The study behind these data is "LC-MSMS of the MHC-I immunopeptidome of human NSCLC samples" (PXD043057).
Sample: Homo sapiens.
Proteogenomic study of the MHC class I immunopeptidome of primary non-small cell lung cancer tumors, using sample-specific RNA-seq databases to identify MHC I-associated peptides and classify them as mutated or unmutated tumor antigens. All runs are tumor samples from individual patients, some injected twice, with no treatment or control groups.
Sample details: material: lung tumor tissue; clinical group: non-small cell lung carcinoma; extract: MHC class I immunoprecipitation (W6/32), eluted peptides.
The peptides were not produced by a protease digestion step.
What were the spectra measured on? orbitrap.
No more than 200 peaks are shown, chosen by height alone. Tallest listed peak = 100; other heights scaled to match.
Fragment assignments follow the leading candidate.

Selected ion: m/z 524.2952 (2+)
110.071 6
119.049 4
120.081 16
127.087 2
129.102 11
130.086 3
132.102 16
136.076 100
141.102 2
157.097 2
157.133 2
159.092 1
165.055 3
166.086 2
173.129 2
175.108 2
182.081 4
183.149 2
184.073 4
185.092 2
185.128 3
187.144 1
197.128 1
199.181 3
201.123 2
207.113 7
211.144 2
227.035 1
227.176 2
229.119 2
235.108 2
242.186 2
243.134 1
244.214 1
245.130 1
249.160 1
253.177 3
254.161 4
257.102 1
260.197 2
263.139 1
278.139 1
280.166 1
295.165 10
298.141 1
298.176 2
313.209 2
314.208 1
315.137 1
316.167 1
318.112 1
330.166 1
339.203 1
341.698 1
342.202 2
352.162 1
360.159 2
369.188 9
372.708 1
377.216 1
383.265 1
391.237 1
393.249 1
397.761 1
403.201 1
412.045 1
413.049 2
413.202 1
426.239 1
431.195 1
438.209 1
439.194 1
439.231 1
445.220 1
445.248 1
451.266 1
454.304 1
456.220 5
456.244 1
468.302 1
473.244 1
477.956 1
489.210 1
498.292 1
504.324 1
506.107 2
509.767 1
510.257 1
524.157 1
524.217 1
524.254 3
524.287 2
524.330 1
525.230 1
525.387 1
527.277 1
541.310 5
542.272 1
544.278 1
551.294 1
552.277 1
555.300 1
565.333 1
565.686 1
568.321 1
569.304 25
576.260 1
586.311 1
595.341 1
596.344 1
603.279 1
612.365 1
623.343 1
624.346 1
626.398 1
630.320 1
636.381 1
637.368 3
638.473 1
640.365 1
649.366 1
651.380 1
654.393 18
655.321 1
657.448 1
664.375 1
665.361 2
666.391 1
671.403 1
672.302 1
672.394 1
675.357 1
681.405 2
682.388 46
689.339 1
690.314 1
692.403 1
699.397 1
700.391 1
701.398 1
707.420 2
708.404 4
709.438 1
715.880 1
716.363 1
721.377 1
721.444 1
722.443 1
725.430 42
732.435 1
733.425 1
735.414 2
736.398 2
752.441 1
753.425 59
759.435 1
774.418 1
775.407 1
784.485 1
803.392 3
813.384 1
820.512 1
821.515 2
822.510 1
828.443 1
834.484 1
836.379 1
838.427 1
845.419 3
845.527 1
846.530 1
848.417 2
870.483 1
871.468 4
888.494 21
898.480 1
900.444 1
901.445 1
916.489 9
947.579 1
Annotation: 132.102 [y1], 295.165 [y2], 254.161 [b2], 369.188 [b3], 456.220 [b4], 569.304 [b5], 682.388 [b6], 341.698 [b6++], 753.425 [b7], 377.216 [b7++], 916.489 [b8], 352.162 [b3-NH3], 438.209 [b4-H2O], 439.194 [b4-NH3], 551.294 [b5-H2O], 552.277 [b5-NH3], 664.375 [b6-H2O], 665.361 [b6-NH3], 735.414 [b7-H2O], 736.398 [b7-NH3], 898.480 [b8-H2O], 541.310 [a5], 654.393 [a6], 725.430 [a7], 888.494 [a8], 157.133 [internal-LA-CO], 173.129 [internal-SL-CO], 185.128 [internal-LA], 199.181 [internal-LL-CO], 201.123 [internal-SL], 207.113 [internal-AY-CO], 227.176 [internal-LL], 235.108 [internal-AY], 314.208 [internal-SLL], 413.202 [internal-PDSL], 136.076 [imm Y]
ID: RPDSLLAYL
P(correct): 0.99
Modifications: none | Elemental formula: C48H78N12O14 | Calculated mass: 1046.5760 Da | Error: -0.2 ppm | Backbone bonds with an ion: 7 of 8 | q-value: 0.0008 | Species: Homo sapiens | Precursor neutral mass: 1046.576 Da